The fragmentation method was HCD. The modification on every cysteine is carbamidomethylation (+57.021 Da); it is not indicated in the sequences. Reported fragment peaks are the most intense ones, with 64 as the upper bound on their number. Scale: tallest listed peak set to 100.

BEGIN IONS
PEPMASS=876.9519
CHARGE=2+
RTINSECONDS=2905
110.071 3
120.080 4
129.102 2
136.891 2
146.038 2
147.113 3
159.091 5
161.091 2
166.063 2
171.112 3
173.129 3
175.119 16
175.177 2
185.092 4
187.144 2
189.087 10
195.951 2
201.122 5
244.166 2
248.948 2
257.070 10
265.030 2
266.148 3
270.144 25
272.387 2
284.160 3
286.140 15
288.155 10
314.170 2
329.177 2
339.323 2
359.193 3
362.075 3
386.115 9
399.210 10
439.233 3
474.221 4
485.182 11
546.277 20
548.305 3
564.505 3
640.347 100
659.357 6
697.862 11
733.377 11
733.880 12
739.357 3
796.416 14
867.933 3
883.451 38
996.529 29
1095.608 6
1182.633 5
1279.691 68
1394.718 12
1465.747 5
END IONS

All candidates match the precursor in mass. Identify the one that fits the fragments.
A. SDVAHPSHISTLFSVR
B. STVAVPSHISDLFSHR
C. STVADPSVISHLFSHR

Final answer: C, STVADPSVISHLFSHR. Matched b and y ions per candidate: 1 for A, 11 for B and 20 for C.

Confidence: 0.99
Fragment assignments: 640.347: y(11)++ | 1279.691: y(11) | 883.451: y(7) | 996.529: y(8) | 270.144: b(3)-H2O | 546.277: y(4) | 175.119: y(1) | 286.140: internal VAD | 796.416: y(6) | 733.880: y(13)++ isotope | 1394.718: y(12) | 697.862: y(12)++ | 733.377: y(13)++ | 189.087: b(2) | 399.210: y(3) | 288.155: b(3) | 659.357: y(5) | 1095.608: y(9) | 1465.747: y(13) | 201.122: internal TV | 1182.633: y(10) | 185.092: internal PS | 474.221: b(5) | 120.080: Imm-F | 266.148: internal PSV-H2O | 359.193: b(4) | 171.112: internal VA | 284.160: internal PSV | 548.305: y(9)++ | 173.129: internal TV-CO | 739.357: b(8)-H2O | 110.071: Imm-H | 161.091: a(2)